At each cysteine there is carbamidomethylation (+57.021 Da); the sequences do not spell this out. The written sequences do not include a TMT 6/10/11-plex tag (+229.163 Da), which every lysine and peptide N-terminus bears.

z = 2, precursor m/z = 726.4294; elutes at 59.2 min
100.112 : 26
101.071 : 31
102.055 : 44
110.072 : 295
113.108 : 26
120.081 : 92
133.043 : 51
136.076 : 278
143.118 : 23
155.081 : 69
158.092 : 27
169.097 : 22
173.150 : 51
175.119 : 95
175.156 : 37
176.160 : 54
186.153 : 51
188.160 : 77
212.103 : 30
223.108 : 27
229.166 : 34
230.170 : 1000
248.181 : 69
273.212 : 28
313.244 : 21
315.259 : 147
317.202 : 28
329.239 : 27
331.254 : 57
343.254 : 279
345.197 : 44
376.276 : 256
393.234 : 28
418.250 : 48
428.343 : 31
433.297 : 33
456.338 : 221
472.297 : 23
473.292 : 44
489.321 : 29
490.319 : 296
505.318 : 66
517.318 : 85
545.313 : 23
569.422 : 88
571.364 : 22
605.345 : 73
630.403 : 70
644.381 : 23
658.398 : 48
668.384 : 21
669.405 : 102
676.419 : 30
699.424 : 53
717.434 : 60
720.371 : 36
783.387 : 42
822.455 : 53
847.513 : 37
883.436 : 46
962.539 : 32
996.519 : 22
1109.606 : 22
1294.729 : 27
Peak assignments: 376.276 (y1), 490.319 (y2), 605.345 (y3), 720.371 (y4), 883.436 (y5), 996.519 (y6), 1109.606 (y7), 343.254 (b1), 456.338 (b2), 569.422 (b3), 847.513 (b5), 962.539 (b6), 473.292 (y2-NH3), 315.259 (a1), 428.343 (a2), 136.076 (immonium Y), 230.170 (cleaved tag)
Proposed peptide: LLIYDN[Deamidated]NK (confident, 99%)
Molecular formula: C61[13C]8H112N12[15N]2O19
Explained intensity: 56%
Bond coverage: 7 of 7
Measured neutral mass: 1450.844 Da
Residues the ladder does not order: none

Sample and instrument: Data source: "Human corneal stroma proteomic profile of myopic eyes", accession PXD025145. The sample was prepared from Homo sapiens. Recorded for this sample: run type: fraction series; material: corneal stroma tissue (surgical lenticule); clinical group: myopia; tmt channels: low myopia (3 pools) and high myopia (3 pools); fraction: fraction 8. Digestion: trypsin. The spectra come from Q Exactive, and fragmentation was by HCD.